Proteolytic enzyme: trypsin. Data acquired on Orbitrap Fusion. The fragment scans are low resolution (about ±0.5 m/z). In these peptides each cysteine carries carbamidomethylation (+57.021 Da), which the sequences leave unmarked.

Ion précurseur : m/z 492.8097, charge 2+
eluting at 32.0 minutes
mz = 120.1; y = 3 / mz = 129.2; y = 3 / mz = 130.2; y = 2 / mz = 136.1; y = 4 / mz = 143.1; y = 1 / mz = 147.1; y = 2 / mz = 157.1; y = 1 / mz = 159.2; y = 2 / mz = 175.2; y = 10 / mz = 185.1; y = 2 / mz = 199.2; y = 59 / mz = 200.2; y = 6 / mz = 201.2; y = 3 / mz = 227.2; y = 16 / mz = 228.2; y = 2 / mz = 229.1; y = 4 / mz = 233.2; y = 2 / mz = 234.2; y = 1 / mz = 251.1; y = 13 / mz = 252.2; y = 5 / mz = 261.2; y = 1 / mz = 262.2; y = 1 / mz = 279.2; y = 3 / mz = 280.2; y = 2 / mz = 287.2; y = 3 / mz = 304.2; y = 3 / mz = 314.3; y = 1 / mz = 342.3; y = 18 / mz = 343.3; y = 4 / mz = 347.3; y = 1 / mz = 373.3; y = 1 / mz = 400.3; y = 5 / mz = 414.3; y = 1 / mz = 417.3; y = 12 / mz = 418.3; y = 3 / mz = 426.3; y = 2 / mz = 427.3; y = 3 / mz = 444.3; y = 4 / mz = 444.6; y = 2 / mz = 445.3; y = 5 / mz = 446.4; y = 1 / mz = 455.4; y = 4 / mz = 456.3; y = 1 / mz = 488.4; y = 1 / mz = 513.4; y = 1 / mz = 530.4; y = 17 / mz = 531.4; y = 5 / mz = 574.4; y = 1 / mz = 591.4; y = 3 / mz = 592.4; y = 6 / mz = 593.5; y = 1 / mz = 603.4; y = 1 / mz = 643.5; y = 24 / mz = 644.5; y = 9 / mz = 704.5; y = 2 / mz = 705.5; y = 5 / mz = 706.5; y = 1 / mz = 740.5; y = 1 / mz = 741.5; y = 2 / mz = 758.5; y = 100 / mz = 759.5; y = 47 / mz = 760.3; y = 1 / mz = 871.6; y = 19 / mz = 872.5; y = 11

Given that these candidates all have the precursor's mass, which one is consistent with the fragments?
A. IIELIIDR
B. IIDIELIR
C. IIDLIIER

It's C: IIDLIIER. The b and y ion matches total 4 for A, 8 for B and 10 for C.

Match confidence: 99%
Matched peaks: y1 (175.2); a2 (199.2); b2 (227.2); y2-NH3 (287.2); y2 (304.2); b3 (342.3); y3-NH3 (400.3); y3 (417.3); y3 13C (418.3); b4 (455.4); b4 13C (456.3); y4 (530.4); y4 13C (531.4); y5 (643.5); y5 13C (644.5); y6 (758.5); y6 13C (759.5); y7 (871.6); y7 13C (872.5)